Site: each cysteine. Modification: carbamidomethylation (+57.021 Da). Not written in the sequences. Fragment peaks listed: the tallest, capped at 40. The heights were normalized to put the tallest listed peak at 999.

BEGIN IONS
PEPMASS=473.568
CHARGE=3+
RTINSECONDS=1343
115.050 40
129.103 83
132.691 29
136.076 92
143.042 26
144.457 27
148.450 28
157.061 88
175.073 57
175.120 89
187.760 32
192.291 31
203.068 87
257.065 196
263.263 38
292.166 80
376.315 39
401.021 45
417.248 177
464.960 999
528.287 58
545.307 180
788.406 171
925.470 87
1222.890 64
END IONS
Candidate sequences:
1. SDYKHGWQIER - confident, 99%
Modified residues: none
Molecular formula: C63H91N19O19
Explained intensity: 33%
Protein: E3 ubiquitin-protein ligase RNF113A (RNF113A, O15541)
Position in protein: 224-234
Neutral mass: 1417.682 Da
Residues the ladder does not order: S1-D2, Y3-K4, G6-W7, I9-E10
Ions assigned:
ion	m/z
Y immonium	136.076
a2+	175.073
y1+	175.120
b2+	203.068
y3+	417.248
y4+	545.307
y6+	788.406
y7+	925.470

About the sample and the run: The sample was prepared from Homo sapiens. The proteins underwent trypsin digestion. Note that fragmentation was by HCD.